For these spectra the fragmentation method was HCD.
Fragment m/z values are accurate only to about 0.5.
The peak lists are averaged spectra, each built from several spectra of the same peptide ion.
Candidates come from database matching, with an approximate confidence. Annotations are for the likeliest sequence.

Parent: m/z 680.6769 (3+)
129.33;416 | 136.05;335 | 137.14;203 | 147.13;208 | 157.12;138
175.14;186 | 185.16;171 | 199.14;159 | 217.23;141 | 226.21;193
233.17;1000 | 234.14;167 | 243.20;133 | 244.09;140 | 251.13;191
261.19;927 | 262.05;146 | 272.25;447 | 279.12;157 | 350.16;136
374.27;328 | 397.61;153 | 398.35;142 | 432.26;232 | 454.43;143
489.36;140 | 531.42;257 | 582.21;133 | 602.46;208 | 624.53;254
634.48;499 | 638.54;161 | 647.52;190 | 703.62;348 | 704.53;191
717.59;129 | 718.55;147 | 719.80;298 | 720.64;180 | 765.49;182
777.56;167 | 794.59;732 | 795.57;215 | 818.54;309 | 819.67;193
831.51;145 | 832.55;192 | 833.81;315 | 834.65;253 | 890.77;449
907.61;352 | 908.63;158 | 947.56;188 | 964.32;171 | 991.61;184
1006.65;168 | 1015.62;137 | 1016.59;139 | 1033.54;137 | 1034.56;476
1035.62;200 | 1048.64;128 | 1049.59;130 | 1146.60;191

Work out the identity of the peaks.
233.17 a2
261.19 y2 or b2
634.48 y5
890.77 y14²⁺ or b14²⁺
703.62 b11²⁺
136.05 Y immonium
374.27 y3 or b3
833.81 y13²⁺ or b13²⁺
719.80 y11²⁺
602.46 b5
147.13 y1
1146.60 y9-H2O
947.56 b15²⁺
991.61 b8
765.49 y6
964.32 y15²⁺
777.56 y12²⁺
638.54 b10²⁺
243.20 b2-H2O or y2-H2O
1049.59 y8

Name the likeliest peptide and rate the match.
LFILDHHDHFMPYLNK - near certain, 99%

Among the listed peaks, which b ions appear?
b5, b8, b10, b11 and b15.

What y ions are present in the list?
y1, y5, y6, y8, y11, y12 and y15.

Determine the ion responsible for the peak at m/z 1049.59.
For m/z 1049.59, the assignment is y8: the last 8 residues (HFMPYLNK), charge 1+.

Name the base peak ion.
For m/z 233.17, the assignment is a2: the first 2 residues (LF), charge 1+, minus CO.